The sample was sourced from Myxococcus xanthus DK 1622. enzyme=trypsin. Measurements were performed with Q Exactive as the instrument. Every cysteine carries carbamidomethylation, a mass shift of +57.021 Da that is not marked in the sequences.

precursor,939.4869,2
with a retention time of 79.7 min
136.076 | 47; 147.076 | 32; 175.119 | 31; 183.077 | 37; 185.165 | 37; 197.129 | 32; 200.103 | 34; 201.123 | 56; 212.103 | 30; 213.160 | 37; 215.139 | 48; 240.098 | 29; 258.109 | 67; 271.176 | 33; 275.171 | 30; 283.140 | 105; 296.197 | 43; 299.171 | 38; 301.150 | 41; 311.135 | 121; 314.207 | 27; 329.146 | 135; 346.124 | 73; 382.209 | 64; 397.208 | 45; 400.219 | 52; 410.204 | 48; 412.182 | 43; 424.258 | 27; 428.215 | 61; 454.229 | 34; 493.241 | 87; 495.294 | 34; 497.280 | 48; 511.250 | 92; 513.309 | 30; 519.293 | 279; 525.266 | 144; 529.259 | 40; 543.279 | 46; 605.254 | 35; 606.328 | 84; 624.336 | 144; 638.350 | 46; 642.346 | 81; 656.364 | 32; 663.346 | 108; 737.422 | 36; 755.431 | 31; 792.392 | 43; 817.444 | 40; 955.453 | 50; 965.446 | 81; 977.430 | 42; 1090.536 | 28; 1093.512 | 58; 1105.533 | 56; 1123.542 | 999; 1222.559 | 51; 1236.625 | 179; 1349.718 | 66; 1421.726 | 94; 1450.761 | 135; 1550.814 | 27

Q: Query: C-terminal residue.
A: K, lysine.

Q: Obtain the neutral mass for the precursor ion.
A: 1876.959 Da; that is (m/z − 1.00728) times 2.

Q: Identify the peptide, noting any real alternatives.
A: EAGAVTLIPAYEGSPFGAK
P(correct): 99%

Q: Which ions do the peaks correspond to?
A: 1123.542 (y11); 519.293 (y5); 1236.625 (y12); 624.336 (b7-H2O); 1450.761 (y14); 329.146 (b4); 311.135 (b4-H2O); 663.346 (y7); 511.250 (b6-H2O); 606.328 (y6); 642.346 (b7); 258.109 (b3); 1349.718 (y13); 428.215 (b5); 201.123 (y2-NH3); 1105.533 (y11-H2O); 400.219 (a5); 955.453 (y9); 410.204 (b5-H2O); 215.139 (internal TL); 136.076 (imm(Y)); 792.392 (y8); 296.197 (internal VTL-H2O); 301.150 (a4); 529.259 (b6); 299.171 (internal AGAV); 183.077 (b2-H2O); 737.422 (b8-H2O); 605.254 (internal PAYEGS); 200.103 (internal AGA); 197.129 (internal TL-H2O); 755.431 (b8); 275.171 (y3); 240.098 (b3-H2O); 314.207 (internal VTL)

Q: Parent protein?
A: DNA polymerase I (polA, Q1D7R1), residues 331 to 349.

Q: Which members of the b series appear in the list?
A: b3, b4, b5, b6, b7 and b8.

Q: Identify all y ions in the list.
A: y3, y5, y6, y7, y8, y9, y11, y12, y13 and y14.

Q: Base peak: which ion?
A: The ion y11 gives the peak at m/z 1123.542; it corresponds to the last 11 residues (PAYEGSPFGAK), charge 1+.